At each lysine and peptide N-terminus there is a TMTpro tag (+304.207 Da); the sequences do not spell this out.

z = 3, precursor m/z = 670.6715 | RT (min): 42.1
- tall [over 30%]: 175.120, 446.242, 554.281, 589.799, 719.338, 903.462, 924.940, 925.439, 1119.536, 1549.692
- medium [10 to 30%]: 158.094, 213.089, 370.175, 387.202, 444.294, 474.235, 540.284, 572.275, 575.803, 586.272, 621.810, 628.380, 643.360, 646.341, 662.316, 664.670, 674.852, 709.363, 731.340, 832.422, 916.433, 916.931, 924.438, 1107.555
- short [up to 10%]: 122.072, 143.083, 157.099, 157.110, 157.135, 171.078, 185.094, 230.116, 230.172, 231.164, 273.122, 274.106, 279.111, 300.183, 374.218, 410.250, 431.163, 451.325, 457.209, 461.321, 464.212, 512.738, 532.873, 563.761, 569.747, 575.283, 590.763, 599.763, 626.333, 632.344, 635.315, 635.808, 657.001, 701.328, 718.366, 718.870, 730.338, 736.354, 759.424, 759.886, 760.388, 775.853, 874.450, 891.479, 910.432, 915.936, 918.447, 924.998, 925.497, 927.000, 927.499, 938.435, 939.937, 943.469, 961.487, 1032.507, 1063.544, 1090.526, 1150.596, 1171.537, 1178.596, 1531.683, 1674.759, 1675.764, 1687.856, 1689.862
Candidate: RPSMDSEALGSTSPDR
ID confidence: confident
Modifications: only the fixed ones
Elemental formula: C75[13C]7H137N23[15N]2O31S
Calculated mass: 2008.9809 Da
Mass error: +5.9 ppm
From protein: Rho guanine nucleotide exchange factor 17 (Arhgef17, Q80U35)
Location: 140-155
Taxon: Mus musculus
Observed mass: 2008.993 Da
Order taken from the database: P2-D5, P14-D15
Marked peaks: 175.120: y1 | 387.202: y3 | 474.235: y4 | 575.283: y5 | 662.316: y6 | 719.338: y7 | 832.422: y8 | 903.462: y9 | 1032.507: y10 | 1119.536: y11 | 1549.692: y15 | 461.321: b1 | 231.164: b1++ | 891.479: b5 | 446.242: b5++ | 1107.555: b7 | 554.281: b7++ | 1178.596: b8 | 589.799: b8++ | 646.341: b9++ | 674.852: b10++ | 718.366: b11++ | 918.447: b15++ | 157.110: y1-H2O | 158.094: y1-NH3 | 273.122: y2-NH3 | 370.175: y3-NH3 | 457.209: y4-NH3 | 701.328: y7-H2O | 1531.683: y15-H2O | 628.380: b3-NH3 | 759.424: b4-NH3 | 874.450: b5-NH3 | 961.487: b6-NH3 | 1090.526: b7-NH3 | 709.363: b11-H2O++ | 759.886: b12-H2O++ | 1150.596: a8 | 664.670: prec-H2O+++ | 157.099: int. PS-CO | 185.094: int. PS | 213.089: int. PD | 431.163: int. PSMD | 718.870: b11++ isotope | 760.388: b12-H2O++ isotope

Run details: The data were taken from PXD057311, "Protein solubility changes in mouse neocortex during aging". Species sampled: Mus musculus. The sample: run type: fraction series; material: neocortex; fraction: basic pH fraction 42. Proteolytic enzyme: trypsin. MS2 spectra: HCD, acquired on Orbitrap Exploris 480.